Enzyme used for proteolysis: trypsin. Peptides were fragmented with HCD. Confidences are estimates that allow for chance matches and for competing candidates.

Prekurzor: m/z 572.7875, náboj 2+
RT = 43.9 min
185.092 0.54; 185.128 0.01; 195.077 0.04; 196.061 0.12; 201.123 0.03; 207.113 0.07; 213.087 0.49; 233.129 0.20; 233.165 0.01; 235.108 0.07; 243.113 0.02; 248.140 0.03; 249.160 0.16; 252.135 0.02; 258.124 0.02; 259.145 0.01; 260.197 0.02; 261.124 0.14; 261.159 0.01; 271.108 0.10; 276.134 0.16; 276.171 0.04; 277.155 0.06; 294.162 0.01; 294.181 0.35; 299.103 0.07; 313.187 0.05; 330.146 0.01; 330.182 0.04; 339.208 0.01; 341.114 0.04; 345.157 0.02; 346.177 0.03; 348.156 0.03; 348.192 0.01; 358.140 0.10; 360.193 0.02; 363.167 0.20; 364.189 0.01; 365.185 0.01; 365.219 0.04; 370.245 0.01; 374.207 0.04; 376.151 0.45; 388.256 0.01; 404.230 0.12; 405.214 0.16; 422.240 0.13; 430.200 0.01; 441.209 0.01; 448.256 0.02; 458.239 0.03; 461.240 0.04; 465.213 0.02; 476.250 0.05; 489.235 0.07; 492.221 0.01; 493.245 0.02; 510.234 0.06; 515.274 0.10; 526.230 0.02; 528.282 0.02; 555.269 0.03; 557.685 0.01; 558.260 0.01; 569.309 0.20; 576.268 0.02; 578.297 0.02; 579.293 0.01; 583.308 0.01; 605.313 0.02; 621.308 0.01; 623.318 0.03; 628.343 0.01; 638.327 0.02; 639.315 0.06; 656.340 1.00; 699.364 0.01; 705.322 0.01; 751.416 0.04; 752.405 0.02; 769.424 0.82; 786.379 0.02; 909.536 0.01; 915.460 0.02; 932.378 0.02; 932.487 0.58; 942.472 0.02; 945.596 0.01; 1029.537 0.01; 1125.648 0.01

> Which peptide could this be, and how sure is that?
DPYLSFQFK (prob. 99%)

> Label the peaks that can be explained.
a_2 185.092
b_2-H2O 195.077
int. LS 201.123
int. SF-CO 207.113
b_2 213.087
int. PY-CO 233.129
int. SF 235.108
int. FQ-CO 248.140
int. PY 261.124
int. FQ 276.134
y_2-H2O 276.171
y_2-NH3 277.155
y_2 294.181
int. LSF-H2O 330.182
int. SFQ-H2O 345.157
int. YLS-H2O 346.177
a_3 348.156
int. LSF 348.192
b_3-H2O 358.140
int. SFQ 363.167
int. YLS 364.189
int. PYL 374.207
b_3 376.151
y_3-H2O 404.230
y_3-NH3 405.214
y_3 422.240
y_7-NH3(2+) 458.239
a_4 461.240
int. LSFQ 476.250
b_4 489.235
int. SFQF 510.234
y_8(2+) 515.274
b_5-H2O 558.260
y_4 569.309
b_5 576.268
y_5-H2O 638.327
y_5-NH3 639.315
y_5 656.340
b_6-H2O 705.322
y_6-H2O 751.416
y_6-NH3 752.405
y_6 769.424
y_7-NH3 915.460
y_7 932.487
y_8 1029.537

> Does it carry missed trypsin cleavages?
It has none.

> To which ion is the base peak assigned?
The peak at m/z 656.340 comes from y_5, that is, the last 5 residues (SFQFK), charge 1+.